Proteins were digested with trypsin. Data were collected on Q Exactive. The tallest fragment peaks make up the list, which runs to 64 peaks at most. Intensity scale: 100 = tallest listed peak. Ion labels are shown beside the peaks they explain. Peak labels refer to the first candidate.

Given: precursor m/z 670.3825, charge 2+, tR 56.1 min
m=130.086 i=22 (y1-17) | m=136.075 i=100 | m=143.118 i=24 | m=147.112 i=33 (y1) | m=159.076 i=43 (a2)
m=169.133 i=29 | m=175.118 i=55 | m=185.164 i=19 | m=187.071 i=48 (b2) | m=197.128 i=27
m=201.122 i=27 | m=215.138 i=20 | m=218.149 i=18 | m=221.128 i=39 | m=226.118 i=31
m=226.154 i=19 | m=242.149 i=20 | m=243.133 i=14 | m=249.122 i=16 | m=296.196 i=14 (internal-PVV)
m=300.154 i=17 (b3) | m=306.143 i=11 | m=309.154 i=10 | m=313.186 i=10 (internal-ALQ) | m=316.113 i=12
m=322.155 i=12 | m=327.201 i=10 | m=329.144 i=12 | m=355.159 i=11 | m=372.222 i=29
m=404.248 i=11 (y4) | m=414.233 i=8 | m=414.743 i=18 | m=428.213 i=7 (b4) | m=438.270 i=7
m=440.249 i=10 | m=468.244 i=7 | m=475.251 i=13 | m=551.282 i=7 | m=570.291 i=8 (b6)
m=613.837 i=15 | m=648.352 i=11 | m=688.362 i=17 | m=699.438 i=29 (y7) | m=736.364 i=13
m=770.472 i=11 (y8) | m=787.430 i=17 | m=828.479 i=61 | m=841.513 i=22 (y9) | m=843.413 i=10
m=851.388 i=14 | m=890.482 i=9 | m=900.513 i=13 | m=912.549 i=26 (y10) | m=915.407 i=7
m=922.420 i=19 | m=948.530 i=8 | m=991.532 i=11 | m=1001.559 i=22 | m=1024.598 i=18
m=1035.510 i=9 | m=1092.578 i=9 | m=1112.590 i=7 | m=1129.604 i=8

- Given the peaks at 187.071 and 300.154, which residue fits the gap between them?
  A gap of 113.083 fits leucine or isoleucine (L/I), residue mass 113.084.

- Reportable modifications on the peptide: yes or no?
  No.

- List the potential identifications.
  DALQAAAPVVISGK
How sure: 99%

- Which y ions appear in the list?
  y1, y4, y7, y8, y9 and y10.

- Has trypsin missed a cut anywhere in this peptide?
  No missed sites.

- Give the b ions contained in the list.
  b2, b3, b4 and b6.

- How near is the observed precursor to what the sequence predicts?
  Calc. m/z 670.3826, error -0.2 ppm.